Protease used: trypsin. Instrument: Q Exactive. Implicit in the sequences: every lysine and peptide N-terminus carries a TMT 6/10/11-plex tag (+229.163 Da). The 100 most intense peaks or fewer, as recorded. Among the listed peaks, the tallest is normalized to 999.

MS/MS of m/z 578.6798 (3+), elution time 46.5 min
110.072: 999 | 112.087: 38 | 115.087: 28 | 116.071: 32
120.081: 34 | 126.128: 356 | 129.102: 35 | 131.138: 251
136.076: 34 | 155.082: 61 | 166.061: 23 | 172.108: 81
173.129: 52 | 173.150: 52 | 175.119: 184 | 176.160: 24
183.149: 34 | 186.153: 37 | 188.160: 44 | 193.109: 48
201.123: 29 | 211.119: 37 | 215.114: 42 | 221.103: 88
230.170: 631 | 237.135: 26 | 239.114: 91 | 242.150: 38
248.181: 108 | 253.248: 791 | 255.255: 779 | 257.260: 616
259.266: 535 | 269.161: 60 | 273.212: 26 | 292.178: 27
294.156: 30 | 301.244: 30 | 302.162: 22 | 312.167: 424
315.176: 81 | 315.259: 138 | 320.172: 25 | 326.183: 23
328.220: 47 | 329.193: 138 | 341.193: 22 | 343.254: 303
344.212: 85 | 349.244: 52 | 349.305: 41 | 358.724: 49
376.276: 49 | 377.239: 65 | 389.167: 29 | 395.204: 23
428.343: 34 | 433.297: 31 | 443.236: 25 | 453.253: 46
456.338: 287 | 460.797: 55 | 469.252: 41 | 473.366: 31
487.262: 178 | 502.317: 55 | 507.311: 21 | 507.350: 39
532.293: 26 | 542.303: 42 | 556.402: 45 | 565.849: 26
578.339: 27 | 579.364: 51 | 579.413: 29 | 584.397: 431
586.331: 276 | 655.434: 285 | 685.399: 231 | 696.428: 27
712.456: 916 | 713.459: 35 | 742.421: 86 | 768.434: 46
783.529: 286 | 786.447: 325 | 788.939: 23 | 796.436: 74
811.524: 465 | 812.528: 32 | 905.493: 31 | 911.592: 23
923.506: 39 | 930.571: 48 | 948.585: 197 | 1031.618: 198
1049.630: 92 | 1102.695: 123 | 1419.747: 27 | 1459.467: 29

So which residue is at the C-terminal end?
Arginine (R).

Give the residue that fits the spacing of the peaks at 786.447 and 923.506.
Spacing 137.059 -> histidine (H), residue mass 137.059.

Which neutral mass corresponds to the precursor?
Evaluating 3 × (m/z − 1.00728) gives 1733.018 Da.

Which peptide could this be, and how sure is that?
ILQAGVHTVVGTPGR (prob. 99%)

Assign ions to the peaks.
- 175.119: y1
- 329.193: y3
- 487.262: y5
- 586.331: y6
- 685.399: y7
- 786.447: y8
- 923.506: y9
- 343.254: b1
- 456.338: b2
- 584.397: b3
- 655.434: b4
- 712.456: b5
- 811.524: b6
- 948.585: b7
- 1049.630: b8
- 215.114: y2-NH3
- 312.167: y3-NH3
- 469.252: y5-H2O
- 768.434: y8-H2O
- 905.493: y9-H2O
- 453.253: y9-H2O(2+)
- 930.571: b7-H2O
- 1031.618: b8-H2O
- 565.849: b9-H2O(2+)
- 315.259: a1
- 428.343: a2
- 556.402: a3
- 783.529: a6
- 155.082: PG internal
- 173.129: TV-CO internal
- 201.123: TV internal
- 211.119: HT-CO internal
- 221.103: HT-H2O internal
- 237.135: VH internal
- 239.114: HT internal
- 242.150: LQ internal
- 294.156: GVH internal
- 395.204: GVHT internal
- 110.072: imm. H
- 112.087: imm. R-NH3
- 230.170: tag ion
- 126.128: reporter
- 131.138: reporter
- 713.459: b5 M+1
- 812.528: b6 M+1

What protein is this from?
RNA helicase (KIW84_045836, A0A9D4XJK3, Pisum sativum), residues 236 to 250.

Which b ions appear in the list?
b1, b2, b3, b4, b5, b6, b7 and b8.

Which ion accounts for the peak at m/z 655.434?
m/z 655.434 is due to b4, that is, the first 4 residues (ILQA), charge 1+.